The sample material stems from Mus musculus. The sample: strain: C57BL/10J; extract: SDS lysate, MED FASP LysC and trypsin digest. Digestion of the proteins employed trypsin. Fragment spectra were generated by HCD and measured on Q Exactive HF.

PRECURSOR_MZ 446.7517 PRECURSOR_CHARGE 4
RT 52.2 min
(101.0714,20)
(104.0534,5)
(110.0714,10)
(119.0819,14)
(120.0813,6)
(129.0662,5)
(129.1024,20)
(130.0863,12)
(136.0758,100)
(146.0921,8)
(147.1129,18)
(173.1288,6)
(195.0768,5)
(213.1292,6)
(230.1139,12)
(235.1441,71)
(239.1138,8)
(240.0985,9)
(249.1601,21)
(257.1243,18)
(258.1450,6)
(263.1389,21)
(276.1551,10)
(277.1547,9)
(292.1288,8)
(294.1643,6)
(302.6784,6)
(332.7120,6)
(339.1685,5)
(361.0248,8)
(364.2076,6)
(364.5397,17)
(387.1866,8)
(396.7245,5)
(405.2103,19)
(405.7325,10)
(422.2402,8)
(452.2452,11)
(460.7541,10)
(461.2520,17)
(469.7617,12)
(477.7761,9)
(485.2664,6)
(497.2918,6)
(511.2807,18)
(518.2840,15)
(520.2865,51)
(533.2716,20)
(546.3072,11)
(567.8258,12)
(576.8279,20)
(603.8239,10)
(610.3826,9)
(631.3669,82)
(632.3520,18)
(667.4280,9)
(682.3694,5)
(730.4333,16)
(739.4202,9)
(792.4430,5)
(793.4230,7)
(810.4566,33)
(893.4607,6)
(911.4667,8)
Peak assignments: 147.1129 = y1 | 497.2918 = y4 | 610.3826 = y5 | 739.4202 = y6 | 810.4566 = y7 | 405.7325 = y7^2 | 469.7617 = y8^2 | 520.2865 = y9^2 | 576.8279 = y10^2 | 277.1547 = b2 | 405.2103 = b3 | 533.2716 = b4 | 129.1024 = y1-18 | 130.0863 = y1-17 | 792.4430 = y7-18 | 396.7245 = y7-18^2 | 460.7541 = y8-18^2 | 461.2520 = y8-17^2 | 511.2807 = y9-18^2 | 567.8258 = y10-18^2 | 249.1601 = a2 | 230.1139 = internal TQ | 257.1243 = internal QQ | 292.1288 = internal YQ | 101.0714 = immonium Q | 110.0714 = immonium H | 136.0758 = immonium Y
Peptide: LYQQVLTQAELRGHK, confident, 99%
Mods: none
Formula: C79H130N24O23
Calculated monoisotopic mass: 1782.9741 Da
Explained intensity: 52%
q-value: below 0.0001
Protein match: Spectrin beta chain, erythrocytic (Sptb, P15508)
Location: 821-835
Organism: Mus musculus
Measured neutral mass: 1782.978 Da
Order not fixed by the main ion series: L1-Y2, R12-H14